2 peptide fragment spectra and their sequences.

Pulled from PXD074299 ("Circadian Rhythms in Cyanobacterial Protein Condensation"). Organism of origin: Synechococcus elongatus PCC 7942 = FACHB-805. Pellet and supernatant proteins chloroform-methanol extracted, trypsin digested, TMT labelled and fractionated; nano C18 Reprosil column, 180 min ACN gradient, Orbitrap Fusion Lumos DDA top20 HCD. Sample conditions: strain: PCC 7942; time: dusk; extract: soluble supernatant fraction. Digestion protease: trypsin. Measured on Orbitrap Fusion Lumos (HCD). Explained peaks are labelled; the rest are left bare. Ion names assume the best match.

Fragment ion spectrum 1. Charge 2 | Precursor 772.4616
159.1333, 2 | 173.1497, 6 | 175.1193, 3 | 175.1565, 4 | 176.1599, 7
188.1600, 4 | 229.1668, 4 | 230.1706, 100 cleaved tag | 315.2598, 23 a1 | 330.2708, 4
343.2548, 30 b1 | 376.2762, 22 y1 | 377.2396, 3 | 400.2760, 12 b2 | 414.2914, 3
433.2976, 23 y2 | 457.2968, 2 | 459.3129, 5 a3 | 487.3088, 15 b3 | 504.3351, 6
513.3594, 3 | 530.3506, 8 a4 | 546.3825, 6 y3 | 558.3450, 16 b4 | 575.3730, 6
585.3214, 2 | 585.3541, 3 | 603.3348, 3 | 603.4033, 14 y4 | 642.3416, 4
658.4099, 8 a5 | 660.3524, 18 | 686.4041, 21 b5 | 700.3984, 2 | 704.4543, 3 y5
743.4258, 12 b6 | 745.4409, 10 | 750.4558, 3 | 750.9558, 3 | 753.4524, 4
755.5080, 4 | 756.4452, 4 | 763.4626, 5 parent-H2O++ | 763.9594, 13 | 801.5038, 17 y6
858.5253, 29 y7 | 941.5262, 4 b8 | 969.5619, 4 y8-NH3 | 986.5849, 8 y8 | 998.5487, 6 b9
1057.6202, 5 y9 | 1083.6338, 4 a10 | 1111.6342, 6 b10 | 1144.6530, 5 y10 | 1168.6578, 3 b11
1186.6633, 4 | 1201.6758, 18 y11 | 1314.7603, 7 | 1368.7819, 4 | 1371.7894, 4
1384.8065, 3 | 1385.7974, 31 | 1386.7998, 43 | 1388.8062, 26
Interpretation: [TMT6plex]-IGSAQGPTGLGK[TMT6plex] - 99%

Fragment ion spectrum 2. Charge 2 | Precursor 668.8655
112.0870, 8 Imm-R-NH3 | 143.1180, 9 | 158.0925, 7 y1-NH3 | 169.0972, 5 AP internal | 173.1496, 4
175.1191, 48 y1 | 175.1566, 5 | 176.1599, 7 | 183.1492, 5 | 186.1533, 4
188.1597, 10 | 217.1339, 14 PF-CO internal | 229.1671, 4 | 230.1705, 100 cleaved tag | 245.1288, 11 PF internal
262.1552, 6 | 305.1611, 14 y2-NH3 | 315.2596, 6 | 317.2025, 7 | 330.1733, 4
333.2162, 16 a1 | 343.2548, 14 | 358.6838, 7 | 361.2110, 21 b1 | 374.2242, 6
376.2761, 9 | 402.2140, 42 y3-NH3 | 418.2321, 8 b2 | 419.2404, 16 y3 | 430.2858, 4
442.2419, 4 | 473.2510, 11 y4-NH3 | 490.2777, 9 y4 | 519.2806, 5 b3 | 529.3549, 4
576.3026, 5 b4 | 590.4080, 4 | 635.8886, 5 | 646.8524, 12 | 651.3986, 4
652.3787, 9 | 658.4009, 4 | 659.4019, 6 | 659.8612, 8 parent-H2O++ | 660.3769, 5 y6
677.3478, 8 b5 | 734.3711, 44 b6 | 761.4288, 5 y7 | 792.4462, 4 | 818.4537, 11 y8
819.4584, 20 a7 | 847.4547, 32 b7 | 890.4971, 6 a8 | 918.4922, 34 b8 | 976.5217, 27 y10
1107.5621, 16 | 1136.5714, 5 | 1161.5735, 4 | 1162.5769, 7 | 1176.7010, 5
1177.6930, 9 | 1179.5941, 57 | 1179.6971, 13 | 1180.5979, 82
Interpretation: [TMT6plex]-MGTGTGIAPFR - 99%